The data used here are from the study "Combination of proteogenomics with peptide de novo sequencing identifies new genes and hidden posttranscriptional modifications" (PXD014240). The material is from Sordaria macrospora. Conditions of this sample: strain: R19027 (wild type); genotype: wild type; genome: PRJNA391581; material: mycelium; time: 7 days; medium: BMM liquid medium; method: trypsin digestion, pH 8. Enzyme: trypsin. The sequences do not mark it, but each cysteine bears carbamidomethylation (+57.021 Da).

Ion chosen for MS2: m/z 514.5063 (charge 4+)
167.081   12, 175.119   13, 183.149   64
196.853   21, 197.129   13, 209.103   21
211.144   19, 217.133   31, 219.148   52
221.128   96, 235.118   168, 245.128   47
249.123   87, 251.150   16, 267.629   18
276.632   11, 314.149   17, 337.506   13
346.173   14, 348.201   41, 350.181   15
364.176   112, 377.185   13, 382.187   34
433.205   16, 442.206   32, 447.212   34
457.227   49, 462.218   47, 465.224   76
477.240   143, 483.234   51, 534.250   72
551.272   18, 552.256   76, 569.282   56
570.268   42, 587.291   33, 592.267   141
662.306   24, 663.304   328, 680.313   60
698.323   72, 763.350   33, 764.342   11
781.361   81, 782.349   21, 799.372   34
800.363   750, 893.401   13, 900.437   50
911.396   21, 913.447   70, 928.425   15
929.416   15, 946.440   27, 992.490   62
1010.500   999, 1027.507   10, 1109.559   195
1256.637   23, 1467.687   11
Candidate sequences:
* HPFTSQTFVPLHADSQSR - 0.99
Mods: none; Calculated mass: 2053.9970 Da; Error: -0.4 ppm; Share of listed intensity explained: 87%; Bonds covered: 14 of 17; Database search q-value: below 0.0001; Protein's organism: Sordaria macrospora; Precursor neutral mass: 2053.996 Da; Residues whose order the peaks leave open: H1-P2, S15-S17
Assignments: 175.119 = y1; 477.240 = y4; 592.267 = y5; 663.304 = y6; 800.363 = y7; 913.447 = y8; 457.227 = y8^2+; 1010.500 = y9; 337.506 = y9^3+; 1109.559 = y10; 1256.637 = y11; 235.118 = b2; 382.187 = b3; 483.234 = b4; 570.268 = b5; 698.323 = b6; 799.372 = b7; 946.440 = b8; 992.490 = y9-H2O; 364.176 = b3-H2O; 465.224 = b4-H2O; 552.256 = b5-H2O; 276.632 = b5-H2O^2+; 680.313 = b6-H2O; 781.361 = b7-H2O; 782.349 = b7-NH3; 928.425 = b8-H2O; 929.416 = b8-NH3; 1027.507 = b9-H2O; 183.149 = int PL-CO; 197.129 = int VP; 209.103 = int HA; 211.144 = int PL; 217.133 = int PF-CO; 221.128 = int FT-CO; 245.128 = int PF; 249.123 = int FT; 251.150 = int LH; 346.173 = int PFT; 348.201 = int PLH; 433.205 = int PFTS